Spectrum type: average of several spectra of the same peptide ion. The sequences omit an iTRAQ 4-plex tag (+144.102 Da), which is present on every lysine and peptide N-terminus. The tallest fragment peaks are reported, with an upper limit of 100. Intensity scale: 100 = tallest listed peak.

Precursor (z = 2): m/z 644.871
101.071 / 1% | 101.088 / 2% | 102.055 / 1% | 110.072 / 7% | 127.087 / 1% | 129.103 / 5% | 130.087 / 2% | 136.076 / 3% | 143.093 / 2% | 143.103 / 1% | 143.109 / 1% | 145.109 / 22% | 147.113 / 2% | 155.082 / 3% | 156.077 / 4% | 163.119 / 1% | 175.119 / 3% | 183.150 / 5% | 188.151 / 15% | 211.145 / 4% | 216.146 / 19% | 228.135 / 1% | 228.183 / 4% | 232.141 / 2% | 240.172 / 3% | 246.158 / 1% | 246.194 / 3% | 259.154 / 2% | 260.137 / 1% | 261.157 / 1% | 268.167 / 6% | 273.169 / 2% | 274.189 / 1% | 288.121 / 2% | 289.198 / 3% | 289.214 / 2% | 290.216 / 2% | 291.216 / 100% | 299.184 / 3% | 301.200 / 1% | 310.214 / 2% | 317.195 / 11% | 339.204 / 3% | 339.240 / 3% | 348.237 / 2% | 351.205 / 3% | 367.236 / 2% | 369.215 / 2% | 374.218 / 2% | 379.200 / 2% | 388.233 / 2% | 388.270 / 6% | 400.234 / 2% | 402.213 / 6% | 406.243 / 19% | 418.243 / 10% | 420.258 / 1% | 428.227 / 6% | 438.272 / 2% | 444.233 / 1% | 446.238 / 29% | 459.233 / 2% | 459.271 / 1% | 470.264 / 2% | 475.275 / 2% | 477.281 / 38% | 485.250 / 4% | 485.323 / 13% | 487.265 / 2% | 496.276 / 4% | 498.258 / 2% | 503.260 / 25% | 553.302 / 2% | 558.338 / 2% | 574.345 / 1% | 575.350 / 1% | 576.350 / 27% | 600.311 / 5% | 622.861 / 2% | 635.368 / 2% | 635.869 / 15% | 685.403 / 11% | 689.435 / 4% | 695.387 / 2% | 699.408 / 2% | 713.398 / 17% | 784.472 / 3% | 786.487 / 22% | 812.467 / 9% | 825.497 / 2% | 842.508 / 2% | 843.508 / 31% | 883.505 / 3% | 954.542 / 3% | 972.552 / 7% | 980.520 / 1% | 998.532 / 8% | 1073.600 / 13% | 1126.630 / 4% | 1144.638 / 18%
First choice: ATEGPIVADK [0.99]
Mods: only the fixed ones; Formula: C51[13C]6H97N13[15N]2O18; Calculated mass: 1287.7278 Da; Share of listed intensity explained: 77%; Cleavages seen: 9 of 9; Stretches of unproven order: none
Peak labels:
y1: 291.216
y2: 406.243
y3: 477.281
y4: 576.350
y5: 689.435
y6: 786.487
y7: 843.508
y8: 972.552
y9: 1073.600
b1: 216.146
b2: 317.195
b3: 446.238
b4: 503.260
b5: 600.311
b6: 713.398
b7: 812.467
b8: 883.505
b9: 998.532
y1-NH3: 274.189
y2-H2O: 388.233
y3-H2O: 459.271
y4-H2O: 558.338
y7-H2O: 825.497
y8-H2O: 954.542
b2-H2O: 299.184
b3-H2O: 428.227
b4-H2O: 485.250
b6-H2O: 695.387
b9-H2O: 980.520
a1: 188.151
a2: 289.198
a3: 418.243
a6: 685.403
a7: 784.472
parent-H2O²⁺: 635.869
int(GP-CO): 127.087
int(GP): 155.082
int(PI-CO): 183.150
int(PI): 211.145
int(GPI): 268.167
int(TEG): 288.121
int(PIV): 310.214
int(GPIV): 367.236
int(PIVAD): 496.276
imm(E): 102.055
tag ion: 145.109

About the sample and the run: The sample originates from Plasmodium falciparum. Fragmented by HCD.